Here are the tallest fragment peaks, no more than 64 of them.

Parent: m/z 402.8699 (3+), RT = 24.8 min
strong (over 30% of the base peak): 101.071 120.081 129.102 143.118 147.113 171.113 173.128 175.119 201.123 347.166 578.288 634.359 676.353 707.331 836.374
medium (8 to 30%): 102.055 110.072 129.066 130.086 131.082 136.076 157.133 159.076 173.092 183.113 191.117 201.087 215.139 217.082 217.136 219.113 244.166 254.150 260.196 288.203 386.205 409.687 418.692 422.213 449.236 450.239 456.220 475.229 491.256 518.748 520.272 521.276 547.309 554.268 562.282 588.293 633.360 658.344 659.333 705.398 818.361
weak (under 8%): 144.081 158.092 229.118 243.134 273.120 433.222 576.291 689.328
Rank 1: IGSPYC(+47.98)LHLR
Assignment confidence: more likely than not, 75%
Other candidates: something else, less likely, 25%
Neutral mass: 1205.588 Da
Annotated peaks:
y1 175.119
y2 288.203
y7^2 475.229
y8^2 518.748
b2 171.113
y1-NH3 158.092
a2 143.118
H immonium 110.072
Y immonium 136.076

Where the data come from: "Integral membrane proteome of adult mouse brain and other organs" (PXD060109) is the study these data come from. The biological material was derived from Mus musculus. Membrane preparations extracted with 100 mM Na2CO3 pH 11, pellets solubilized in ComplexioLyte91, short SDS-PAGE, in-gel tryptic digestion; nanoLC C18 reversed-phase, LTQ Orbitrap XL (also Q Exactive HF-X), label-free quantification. Experimental condition: genotype: wild type; material: bladder; extract: integral membrane fraction (carbonate-extracted); time: adult. The protease used was trypsin.